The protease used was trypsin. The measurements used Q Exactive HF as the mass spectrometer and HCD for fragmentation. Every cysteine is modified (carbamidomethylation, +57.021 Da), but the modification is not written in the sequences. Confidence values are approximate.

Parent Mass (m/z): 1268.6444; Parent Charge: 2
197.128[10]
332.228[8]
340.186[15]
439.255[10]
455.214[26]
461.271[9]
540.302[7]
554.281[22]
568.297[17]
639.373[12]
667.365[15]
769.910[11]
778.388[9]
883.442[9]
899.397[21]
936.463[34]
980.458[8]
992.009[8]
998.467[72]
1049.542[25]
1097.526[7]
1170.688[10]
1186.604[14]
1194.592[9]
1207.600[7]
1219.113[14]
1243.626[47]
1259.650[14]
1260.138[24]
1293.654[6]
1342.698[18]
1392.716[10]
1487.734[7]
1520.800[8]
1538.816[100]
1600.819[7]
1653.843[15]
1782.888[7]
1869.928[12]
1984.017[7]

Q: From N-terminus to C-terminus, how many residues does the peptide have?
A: Number of residues: 24.

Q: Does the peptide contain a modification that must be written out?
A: No modifications to list.

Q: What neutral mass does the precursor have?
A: First m/z − 1.00728, then × 2: 2535.274 Da.

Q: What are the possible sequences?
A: VPLEDLSEDPVVGHLGTSTEEGKK
Match confidence: secure

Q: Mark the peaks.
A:
1538.816: y15
998.467: b9
1243.626: y12
936.463: y9
455.214: internal PLED
1049.542: y10
1260.138: prec-NH3²⁺
554.281: b5
1342.698: y13
568.297: internal PLEDL
1653.843: y16
340.186: internal PLE
667.365: b6
1219.113: y23²⁺
1186.604: y11
639.373: a6
1869.928: y18
769.910: y15²⁺
197.128: b2
439.255: b4
1194.592: b11
778.388: y7
883.442: b8
461.271: y4
1520.800: y15-H2O
980.458: b9-H2O
332.228: y3
992.009: y19²⁺
1487.734: b14
1600.819: b15
1782.888: y17
1293.654: b12